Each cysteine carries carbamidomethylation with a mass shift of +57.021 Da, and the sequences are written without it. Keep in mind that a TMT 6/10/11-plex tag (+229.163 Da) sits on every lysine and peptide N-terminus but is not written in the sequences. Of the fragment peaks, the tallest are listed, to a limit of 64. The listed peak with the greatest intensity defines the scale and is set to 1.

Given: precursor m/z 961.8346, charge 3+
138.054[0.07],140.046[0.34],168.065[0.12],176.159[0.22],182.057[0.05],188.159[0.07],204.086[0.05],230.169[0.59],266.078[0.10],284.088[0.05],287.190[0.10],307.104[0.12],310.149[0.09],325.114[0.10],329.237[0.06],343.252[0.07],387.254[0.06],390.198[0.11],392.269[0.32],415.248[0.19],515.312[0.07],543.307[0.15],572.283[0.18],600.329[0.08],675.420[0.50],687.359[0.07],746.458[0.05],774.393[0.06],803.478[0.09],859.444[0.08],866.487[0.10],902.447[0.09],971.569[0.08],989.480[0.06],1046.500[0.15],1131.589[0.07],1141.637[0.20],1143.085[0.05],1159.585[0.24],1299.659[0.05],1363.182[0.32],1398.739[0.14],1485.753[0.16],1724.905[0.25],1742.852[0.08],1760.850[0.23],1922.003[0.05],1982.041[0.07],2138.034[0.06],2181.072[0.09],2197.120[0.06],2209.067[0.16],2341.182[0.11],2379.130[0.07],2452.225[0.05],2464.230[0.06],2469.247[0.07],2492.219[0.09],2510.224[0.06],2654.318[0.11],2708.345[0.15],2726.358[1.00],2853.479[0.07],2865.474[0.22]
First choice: GQQGSSGASGLP(ox)GRP(ox)GSP(ox)GP(ox)AGAP(ox)GLK
How sure: medium
Observed mass: 2882.482 Da
Labelled peaks:
138.054[0.07] "?",140.046[0.34] "?",168.065[0.12] "?",176.159[0.22] "?",182.057[0.05] "?",188.159[0.07] "?",204.086[0.05] "?",230.169[0.59] "whole tag",266.078[0.10] "?",284.088[0.05] "?",287.190[0.10] "b1",307.104[0.12] "?",310.149[0.09] "?",325.114[0.10] "?",329.237[0.06] "?",343.252[0.07] "?",387.254[0.06] "a2",390.198[0.11] "?",392.269[0.32] "?",415.248[0.19] "b2",515.312[0.07] "a3",543.307[0.15] "b3",572.283[0.18] "?",600.329[0.08] "b4",675.420[0.50] "?",687.359[0.07] "b5",746.458[0.05] "?",774.393[0.06] "b6",803.478[0.09] "?",859.444[0.08] "?",866.487[0.10] "?",902.447[0.09] "b8",971.569[0.08] "y8",989.480[0.06] "b9",1046.500[0.15] "b10",1131.589[0.07] "a11",1141.637[0.20] "y10",1143.085[0.05] "?",1159.585[0.24] "b11",1299.659[0.05] "?",1363.182[0.32] "?",1398.739[0.14] "y13",1485.753[0.16] "b14",1724.905[0.25] "y16",1742.852[0.08] "b17",1760.850[0.23] "?",1922.003[0.05] "?",1982.041[0.07] "y19",2138.034[0.06] "?",2181.072[0.09] "?",2197.120[0.06] "y22",2209.067[0.16] "?",2341.182[0.11] "y24",2379.130[0.07] "?",2452.225[0.05] "y25-NH3",2464.230[0.06] "?",2469.247[0.07] "y25",2492.219[0.09] "?",2510.224[0.06] "?",2654.318[0.11] "?",2708.345[0.15] "?",2726.358[1.00] "?",2853.479[0.07] "?",2865.474[0.22] "?"

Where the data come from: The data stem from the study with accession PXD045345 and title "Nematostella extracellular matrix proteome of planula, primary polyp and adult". Species: Nematostella vectensis. Recorded for this sample: material: decellularized mesoglea (extracellular matrix). The proteins were cleaved with trypsin. MS/MS acquired on Q Exactive.